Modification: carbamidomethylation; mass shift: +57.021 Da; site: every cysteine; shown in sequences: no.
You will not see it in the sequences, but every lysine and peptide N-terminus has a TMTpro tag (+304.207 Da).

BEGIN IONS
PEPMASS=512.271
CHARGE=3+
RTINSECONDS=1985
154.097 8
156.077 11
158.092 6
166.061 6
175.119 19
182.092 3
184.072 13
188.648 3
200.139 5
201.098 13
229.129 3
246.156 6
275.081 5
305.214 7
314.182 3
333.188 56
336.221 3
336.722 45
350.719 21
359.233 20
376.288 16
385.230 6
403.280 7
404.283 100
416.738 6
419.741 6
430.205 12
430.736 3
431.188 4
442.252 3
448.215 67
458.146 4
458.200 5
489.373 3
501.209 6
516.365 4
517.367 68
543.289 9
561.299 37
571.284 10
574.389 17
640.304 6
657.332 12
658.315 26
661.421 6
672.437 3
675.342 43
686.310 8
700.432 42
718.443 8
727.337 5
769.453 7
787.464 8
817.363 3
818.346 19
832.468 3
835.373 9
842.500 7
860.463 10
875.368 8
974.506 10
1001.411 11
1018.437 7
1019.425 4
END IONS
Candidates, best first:
#1 VIGS(-h2o)GCNLDSAR, 85%
#2 something unlisted, 15%
Modifications: dehydration on S4
Calculated mass: 1533.7894 Da
Share of listed intensity explained: 73%
Bond coverage: 10 of 11
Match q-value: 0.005
Measured neutral mass: 1533.791 Da
Stretches of unproven order: S4-G5
Assignments: y(1)+ (175.119) | y(2)+ (246.156) | y(3)+ (333.188) | y(4)+ (448.215) | y(5)+ (561.299) | y(6)+ (675.342) | y(7)+ (835.373) | y(10)+ (1018.437) | b(1)+ (404.283) | b(2)+ (517.367) | b(3)+ (574.389) | b(5)+ (700.432) | b(6)+ (860.463) | b(7)+ (974.506) | y(1)-NH3+ (158.092) | y(2)-NH3+ (229.129) | y(4)-H2O+ (430.205) | y(4)-NH3+ (431.188) | y(5)-H2O+ (543.289) | y(6)-H2O+ (657.332) | y(6)-NH3+ (658.315) | y(7)-H2O+ (817.363) | y(7)-NH3+ (818.346) | y(8)-NH3+ (875.368) | y(10)-NH3+ (1001.411) | y(10)-NH3++ (501.209) | a(1)+ (376.288) | a(2)+ (489.373) | a(5)+ (672.437) | a(6)+ (832.468) | internal-GS(-h2o)G-H2O (166.061) | internal-GS(-h2o)G (184.072) | internal-CN (275.081) | whole tag (305.214)

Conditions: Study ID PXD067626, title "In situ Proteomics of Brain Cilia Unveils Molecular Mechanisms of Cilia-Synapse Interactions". The sample was prepared from Mus musculus. Experimental condition: extract: streptavidin-enriched biotinylated proteins; fraction: fraction 5. The proteins underwent trypsin digestion. Fragmentation | HCD.